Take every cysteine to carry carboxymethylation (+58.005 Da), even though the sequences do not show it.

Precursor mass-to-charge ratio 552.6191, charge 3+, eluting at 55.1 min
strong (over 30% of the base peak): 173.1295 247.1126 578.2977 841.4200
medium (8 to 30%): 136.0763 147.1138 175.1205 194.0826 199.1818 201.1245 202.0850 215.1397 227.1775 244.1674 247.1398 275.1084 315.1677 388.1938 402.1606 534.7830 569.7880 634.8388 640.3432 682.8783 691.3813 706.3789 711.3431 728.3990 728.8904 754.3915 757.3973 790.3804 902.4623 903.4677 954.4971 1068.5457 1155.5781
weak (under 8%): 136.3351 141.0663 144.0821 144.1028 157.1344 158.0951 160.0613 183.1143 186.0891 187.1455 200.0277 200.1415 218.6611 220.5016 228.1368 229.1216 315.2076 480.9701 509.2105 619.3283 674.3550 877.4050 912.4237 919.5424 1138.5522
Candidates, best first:
  CILLSNLSNTSHAPK, very high
Formula: C70H118N20O24S; Precursor mass error: +0.4 ppm; Share of listed intensity explained: 67%; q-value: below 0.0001; Protein match: Fatty acid synthase (Fasn, P19096); Residues: 1464-1478; Taxon: Mus musculus; Residues whose order the peaks leave open: C1-I2, T10-H12
What each peak is: 247.1126 (a2); 841.4200 (y8); 173.1295 (LS-CO internal); 578.2977 (y11++); 275.1084 (b2); 201.1245 (LS internal); 634.8388 (y12++); 691.3813 (y13++); 244.1674 (y2); 199.1818 (IL-CO internal); 147.1138 (y1); 754.3915 (y7); 1155.5781 (y11); 954.4971 (y9); 569.7880 (y11-NH3++); 202.0850 (SN internal); 534.7830 (y10++); 315.1677 (LSN internal); 902.4623 (b8); 1068.5457 (y10); 227.1775 (IL internal); 682.8783 (y13-NH3++); 388.1938 (b3); 640.3432 (y6); 228.1368 (NL internal); 200.1415 (NL-CO internal); 1138.5522 (y11-NH3); 315.2076 (y3); 183.1143 (LS-H2O internal)

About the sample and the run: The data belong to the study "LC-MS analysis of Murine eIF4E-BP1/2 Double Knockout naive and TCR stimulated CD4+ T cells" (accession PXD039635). The sample under study is from Mus musculus. Experimental condition: material: CD4+ T cells. Protease: trypsin. MS/MS acquired on Orbitrap Fusion.